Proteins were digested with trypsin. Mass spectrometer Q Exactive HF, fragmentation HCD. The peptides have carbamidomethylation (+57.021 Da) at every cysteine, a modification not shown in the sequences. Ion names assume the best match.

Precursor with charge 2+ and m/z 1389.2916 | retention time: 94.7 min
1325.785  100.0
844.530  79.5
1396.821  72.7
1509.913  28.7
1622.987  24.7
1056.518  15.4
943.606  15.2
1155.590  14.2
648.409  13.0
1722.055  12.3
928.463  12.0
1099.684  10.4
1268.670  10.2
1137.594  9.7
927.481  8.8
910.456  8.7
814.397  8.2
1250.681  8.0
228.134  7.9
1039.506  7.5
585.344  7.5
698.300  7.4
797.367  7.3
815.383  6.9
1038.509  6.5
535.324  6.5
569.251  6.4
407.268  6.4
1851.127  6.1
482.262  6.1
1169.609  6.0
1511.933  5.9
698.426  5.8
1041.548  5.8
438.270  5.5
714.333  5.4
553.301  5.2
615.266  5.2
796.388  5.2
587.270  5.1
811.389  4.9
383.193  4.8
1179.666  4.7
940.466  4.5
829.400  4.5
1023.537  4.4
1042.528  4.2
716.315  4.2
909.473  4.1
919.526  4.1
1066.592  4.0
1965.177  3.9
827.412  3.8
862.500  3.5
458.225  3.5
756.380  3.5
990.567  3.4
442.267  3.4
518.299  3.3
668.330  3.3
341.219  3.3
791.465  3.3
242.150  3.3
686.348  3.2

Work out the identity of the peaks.
| m/z | ion |
|---|---|
| 407.268 | y3 |
| 535.324 | y4 |
| 648.409 | y5 |
| 844.530 | y7 |
| 943.606 | y8 |
| 1099.684 | y10 |
| 1325.785 | y12 |
| 1396.821 | y13 |
| 1509.913 | y14 |
| 1622.987 | y15 |
| 1722.055 | y16 |
| 228.134 | b2 |
| 341.219 | b3 |
| 442.267 | b4 |
| 814.397 | b8 |
| 927.481 | b9 |
| 1056.518 | b10 |
| 1155.590 | b11 |
| 1268.670 | b12 |
| 518.299 | y4-NH3 |
| 553.301 | b6-NH3 |
| 668.330 | b7-NH3 |
| 796.388 | b8-H2O |
| 797.367 | b8-NH3 |
| 909.473 | b9-H2O |
| 910.456 | b9-NH3 |
| 1038.509 | b10-H2O |
| 1039.506 | b10-NH3 |
| 1137.594 | b11-H2O |
| 242.150 | internal QL |
| 383.193 | internal PEGV |
| 438.270 | internal PVLQ |
| 482.262 | internal PEGVV |
| 585.344 | internal PVLQF |
| 698.426 | internal PVLQFL |

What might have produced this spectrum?
- VQLTAGDELEVLIAPEGVVPVLQFLK | 0.98